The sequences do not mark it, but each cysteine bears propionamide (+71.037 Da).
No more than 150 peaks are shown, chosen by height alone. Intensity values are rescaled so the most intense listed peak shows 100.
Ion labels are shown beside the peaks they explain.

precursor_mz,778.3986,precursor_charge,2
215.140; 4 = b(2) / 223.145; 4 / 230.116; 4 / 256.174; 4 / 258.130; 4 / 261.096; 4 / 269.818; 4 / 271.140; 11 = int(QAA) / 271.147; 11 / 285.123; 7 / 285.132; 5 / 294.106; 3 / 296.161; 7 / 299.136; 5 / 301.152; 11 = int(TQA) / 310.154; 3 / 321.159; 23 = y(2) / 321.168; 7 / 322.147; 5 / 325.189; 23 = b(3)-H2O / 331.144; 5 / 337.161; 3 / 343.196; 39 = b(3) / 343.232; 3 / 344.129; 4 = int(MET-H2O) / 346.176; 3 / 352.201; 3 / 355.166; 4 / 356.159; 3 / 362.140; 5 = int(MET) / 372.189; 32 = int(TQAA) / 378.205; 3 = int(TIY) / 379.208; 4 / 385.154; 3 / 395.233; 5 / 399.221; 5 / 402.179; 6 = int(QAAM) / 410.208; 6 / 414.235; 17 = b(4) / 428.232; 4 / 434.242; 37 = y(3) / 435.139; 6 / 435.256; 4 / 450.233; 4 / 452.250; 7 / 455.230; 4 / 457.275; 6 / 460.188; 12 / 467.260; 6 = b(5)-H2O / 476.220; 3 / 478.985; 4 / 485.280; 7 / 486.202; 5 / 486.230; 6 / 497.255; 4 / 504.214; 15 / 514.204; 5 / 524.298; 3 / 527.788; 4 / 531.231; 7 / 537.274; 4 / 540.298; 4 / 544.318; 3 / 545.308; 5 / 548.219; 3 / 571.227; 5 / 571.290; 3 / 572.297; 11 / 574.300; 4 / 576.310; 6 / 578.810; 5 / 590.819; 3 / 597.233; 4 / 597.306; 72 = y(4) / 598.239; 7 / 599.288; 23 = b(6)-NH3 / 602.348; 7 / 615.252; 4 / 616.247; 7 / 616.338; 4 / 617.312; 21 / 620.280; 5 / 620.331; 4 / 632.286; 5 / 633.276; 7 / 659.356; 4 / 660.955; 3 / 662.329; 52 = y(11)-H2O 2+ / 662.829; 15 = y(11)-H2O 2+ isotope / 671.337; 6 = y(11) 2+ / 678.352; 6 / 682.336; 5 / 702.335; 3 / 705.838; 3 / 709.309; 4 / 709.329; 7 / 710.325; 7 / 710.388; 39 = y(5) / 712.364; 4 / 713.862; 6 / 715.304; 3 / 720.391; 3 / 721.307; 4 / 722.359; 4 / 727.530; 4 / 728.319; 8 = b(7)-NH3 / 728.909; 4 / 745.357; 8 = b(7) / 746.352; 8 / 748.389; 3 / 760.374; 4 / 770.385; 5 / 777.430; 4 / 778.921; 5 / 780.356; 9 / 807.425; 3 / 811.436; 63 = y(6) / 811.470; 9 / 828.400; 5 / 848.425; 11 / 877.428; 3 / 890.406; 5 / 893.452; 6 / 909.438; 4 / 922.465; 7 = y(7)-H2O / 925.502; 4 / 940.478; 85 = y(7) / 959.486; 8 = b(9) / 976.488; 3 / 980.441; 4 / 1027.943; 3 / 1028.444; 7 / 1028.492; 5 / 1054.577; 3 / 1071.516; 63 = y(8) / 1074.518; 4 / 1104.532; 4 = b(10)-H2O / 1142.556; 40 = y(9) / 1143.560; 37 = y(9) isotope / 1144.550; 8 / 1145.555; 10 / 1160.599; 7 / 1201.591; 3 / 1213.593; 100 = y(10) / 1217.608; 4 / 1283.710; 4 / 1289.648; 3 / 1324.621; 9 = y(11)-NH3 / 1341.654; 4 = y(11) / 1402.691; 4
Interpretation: ITQAAMETIYLCK (very strong, 99%)
Elemental formula: C68H114N16O21S2 | Calculated mass: 1554.7786 Da | Precursor error: +2.6 ppm | Bond coverage: 10 of 12 | Protein match: Protein RUFY3 (RUFY3, Q7L099) | Residues: 18-30 | Taxon: Homo sapiens | Measured neutral mass: 1554.783 Da

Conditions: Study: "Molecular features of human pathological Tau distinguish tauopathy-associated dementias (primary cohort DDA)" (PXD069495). The sample derives from Homo sapiens. Conditions of this sample: material: cerebral cortex; clinical group: Alzheimer disease; extract: sarkosyl-insoluble fraction. The protease used was trypsin. Tandem mass spectra were obtained on timsTOF Pro.